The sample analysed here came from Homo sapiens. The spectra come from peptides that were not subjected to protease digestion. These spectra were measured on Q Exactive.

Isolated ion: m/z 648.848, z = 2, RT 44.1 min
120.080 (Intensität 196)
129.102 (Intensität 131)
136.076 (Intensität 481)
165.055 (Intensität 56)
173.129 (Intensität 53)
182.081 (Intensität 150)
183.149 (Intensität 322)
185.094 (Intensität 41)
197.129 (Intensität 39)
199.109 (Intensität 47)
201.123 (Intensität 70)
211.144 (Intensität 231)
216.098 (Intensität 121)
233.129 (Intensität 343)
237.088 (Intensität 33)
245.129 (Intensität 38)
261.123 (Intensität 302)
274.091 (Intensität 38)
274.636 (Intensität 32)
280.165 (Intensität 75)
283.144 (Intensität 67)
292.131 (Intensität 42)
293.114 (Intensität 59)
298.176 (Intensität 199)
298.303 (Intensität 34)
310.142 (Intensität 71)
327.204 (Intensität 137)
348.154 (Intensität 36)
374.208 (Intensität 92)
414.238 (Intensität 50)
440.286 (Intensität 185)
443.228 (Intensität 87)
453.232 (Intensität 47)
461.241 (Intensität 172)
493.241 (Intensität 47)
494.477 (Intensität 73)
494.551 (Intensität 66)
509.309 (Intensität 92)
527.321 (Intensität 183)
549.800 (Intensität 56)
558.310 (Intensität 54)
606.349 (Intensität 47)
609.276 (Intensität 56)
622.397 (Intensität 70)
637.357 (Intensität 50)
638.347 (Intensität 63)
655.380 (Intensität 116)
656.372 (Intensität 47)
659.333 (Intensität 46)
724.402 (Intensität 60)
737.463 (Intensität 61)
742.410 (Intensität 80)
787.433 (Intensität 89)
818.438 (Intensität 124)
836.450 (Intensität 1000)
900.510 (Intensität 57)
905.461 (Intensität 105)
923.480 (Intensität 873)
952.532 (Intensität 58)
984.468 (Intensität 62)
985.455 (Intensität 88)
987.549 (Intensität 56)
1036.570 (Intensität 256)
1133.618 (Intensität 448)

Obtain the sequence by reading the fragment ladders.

Converting the precursor at m/z 648.848 (2+) to neutral mass gives 1295.681 Da.

The y ladder begins at 19.018 (water plus a proton) and is read from the C-terminus:
y1 182.081: +163.063 = Y
y2 310.142: +128.061 = Q
y? 638.347: +328.205 = an unassigned stretch
y? 836.450: +198.103 = a gap that may be P + T (this step gives no order)
y? 923.480: +87.030 = S
y? 1036.570: +113.090 = L/I
y? 1133.618: +97.048 = P
From: last y ion; to: whole peptide (MH+); difference: 163.07 = Y

In the b series, reading runs from the N-terminus and begins at a proton (1.007):
b2 261.123: +260.116 = a gap that may be L/I + M(+15.99), or P + Y (this step gives no order)
b3 374.208: +113.085 = L/I
b4 461.241: +87.033 = S
b6 659.333: +198.092 = a gap that may be P + T (this step gives no order)
b7 787.433: +128.100 = K
b8 900.510: +113.077 = L/I
b9 987.549: +87.039 = S
Step from the last b ion to MH+ less water: 291.13 = a gap that may be Q + Y (this step gives no order)

What the steps support is YPLS(198.092 Da)KLSQY; they leave the rest open. Read L as L or I.

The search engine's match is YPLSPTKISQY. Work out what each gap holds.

198.092 = PT (calculated 198.100)
Whole peptide: calculated 1295.676 Da, measured 1295.681.

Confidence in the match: confident
Labelled peaks:
y(7): 836.450
y(8): 923.480
Y immonium: 136.076
y(10): 1133.618
a(2): 233.129
int PL-28: 183.149
b(2): 261.123
y(9): 1036.570
int PL: 211.144
int PLS: 298.176
int PTKI: 440.286
int PTKIS: 527.321
b(4): 461.241
y(1): 182.081
int PTK: 327.204
y(7)-18: 818.438
int SQ: 216.098
int PTKISQ: 655.380
y(8)-18: 905.461
b(3): 374.208
b(7): 787.433
b(4)-18: 443.228
int PLS-18: 280.165
y(2): 310.142
int LS: 201.123
y(5): 638.347
y(2)-17: 293.114
b(8): 900.510
b(9): 987.549
b(10)-17^2: 549.800
b(10)^2: 558.310
int LS-28: 173.129
int PT: 199.109
y(8)-18^2: 453.232
b(6): 659.333
y(2)-18: 292.131